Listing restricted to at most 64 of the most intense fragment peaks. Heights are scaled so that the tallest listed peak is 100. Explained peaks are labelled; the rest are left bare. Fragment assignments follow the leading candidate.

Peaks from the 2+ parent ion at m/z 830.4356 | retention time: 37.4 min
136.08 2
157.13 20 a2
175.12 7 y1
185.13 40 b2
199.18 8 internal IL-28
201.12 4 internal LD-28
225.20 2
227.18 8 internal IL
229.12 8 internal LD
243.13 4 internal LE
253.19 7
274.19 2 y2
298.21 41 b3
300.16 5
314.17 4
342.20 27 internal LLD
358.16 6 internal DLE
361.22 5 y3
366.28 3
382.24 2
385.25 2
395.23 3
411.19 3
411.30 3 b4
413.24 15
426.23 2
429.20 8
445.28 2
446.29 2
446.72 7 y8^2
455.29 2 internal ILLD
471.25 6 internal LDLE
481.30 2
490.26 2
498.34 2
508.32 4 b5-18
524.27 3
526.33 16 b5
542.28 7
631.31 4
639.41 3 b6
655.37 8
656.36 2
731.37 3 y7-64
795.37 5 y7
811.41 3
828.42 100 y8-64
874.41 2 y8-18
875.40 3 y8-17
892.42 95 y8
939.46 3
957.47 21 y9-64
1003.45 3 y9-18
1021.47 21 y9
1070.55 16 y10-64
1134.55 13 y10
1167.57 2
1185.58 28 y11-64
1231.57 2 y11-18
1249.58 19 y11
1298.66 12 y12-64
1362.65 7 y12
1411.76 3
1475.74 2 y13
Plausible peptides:
* AILLDLEPGTM(ox)ESVR, secure, 99%
Matched intensity: 85% | Bonds covered: 10 of 14 | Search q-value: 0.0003 | Protein match: Tubulin beta-3 chain (betaTub60D, P08841) | Protein positions: 69-83 | Organism: Drosophila melanogaster | Residues the ladder does not order: A1-I2, G9-E12

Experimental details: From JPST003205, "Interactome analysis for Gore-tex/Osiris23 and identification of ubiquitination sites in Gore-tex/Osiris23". Sample organism: Drosophila melanogaster. S2 cells transfected with HA- or Flag-tagged Gox; RIPA lysis; immunoprecipitation with antibody magnetic beads; digestion; nanoLC C18 with LTQ-Orbitrap Velos Pro (CID, experiment 1) or Orbitrap Eclipse with Aurora column (HCD, experiments 2-3), data-dependent. Sample details: strain: Schneider 2 (S2) cells; material: cultured cells; medium: Sf-900II serum-free medium. Digest: trypsin.